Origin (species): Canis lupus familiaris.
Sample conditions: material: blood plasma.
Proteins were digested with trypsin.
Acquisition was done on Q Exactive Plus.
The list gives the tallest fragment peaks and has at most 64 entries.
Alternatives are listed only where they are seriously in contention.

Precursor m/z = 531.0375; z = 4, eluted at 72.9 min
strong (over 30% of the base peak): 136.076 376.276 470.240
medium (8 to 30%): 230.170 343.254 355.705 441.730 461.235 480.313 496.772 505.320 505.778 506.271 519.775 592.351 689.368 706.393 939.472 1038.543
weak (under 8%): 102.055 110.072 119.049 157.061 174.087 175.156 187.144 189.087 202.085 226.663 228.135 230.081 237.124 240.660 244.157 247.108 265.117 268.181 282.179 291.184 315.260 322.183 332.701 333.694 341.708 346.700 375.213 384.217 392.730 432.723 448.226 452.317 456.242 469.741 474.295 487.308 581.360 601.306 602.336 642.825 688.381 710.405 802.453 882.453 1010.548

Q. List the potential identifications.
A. [TMT6plex]-LHTEGDGVYTLNSEK[TMT6plex]
Confidence: 99%
Competing matches: nothing close

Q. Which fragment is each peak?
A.
102.06,E immonium
110.07,H immonium
136.08,Y immonium
228.14,LN internal
230.17,cleaved tag
237.12,YT-CO internal
240.66,b(2)++
244.16,y(2)-H2O++
247.11,YT-H2O internal
265.12,YT internal
282.18,b(3)-H2O++
291.18,b(3)++
315.26,a(1)
343.25,b(1)
346.70,b(4)-H2O++
355.71,b(4)++
375.21,b(5)-H2O++
376.28,y(1)
384.22,b(5)++
432.72,b(6)-H2O++
441.73,b(6)++
452.32,a(2)
461.24,b(7)-H2O++
470.24,b(7)++
480.31,b(2)
487.31,y(2)-H2O
505.32,y(2)
519.78,b(8)++
581.36,b(3)
592.35,y(3)
601.31,b(9)++
642.83,b(10)-H2O++
688.38,y(4)-H2O
689.37,y(4)-NH3
706.39,y(4)
710.41,b(4)
802.45,y(5)-NH3
882.45,b(6)
939.47,b(7)
1010.55,a(8)
1038.54,b(8)